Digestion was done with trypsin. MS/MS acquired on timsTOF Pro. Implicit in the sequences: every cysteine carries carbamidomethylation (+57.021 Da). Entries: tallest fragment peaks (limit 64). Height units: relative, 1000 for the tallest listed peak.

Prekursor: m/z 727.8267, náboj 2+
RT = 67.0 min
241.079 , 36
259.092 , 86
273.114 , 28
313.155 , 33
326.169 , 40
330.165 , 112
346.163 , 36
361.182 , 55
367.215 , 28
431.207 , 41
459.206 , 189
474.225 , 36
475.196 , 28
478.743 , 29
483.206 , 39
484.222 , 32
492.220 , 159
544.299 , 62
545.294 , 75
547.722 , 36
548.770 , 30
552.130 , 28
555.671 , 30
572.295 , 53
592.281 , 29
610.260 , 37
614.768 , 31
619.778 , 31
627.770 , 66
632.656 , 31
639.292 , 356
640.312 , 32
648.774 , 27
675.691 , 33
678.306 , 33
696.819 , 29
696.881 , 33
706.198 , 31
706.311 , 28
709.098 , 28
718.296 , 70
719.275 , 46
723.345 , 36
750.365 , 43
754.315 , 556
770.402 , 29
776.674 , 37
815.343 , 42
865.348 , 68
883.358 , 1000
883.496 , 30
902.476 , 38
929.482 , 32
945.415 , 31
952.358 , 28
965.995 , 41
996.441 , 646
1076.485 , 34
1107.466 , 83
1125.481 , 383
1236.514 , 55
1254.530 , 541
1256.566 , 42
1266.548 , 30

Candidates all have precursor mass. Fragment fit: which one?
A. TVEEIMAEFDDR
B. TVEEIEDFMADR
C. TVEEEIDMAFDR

B fits best.

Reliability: 99%
Marked peaks:
883.358 → y(7)+
996.441 → y(8)+
754.315 → y(6)+
1254.530 → y(10)+
1125.481 → y(9)+
639.292 → y(5)+
459.206 → b(4)+
492.220 → y(4)+
330.165 → b(3)+
259.092 → internal EE
1107.466 → y(9)-H2O+
865.348 → y(7)-H2O+
627.770 → y(10)++
544.299 → a(5)+
361.182 → y(3)+
1236.514 → y(10)-H2O+
572.295 → b(5)+
945.415 → b(8)-H2O+
475.196 → y(4)-NH3+
273.114 → y(2)-NH3+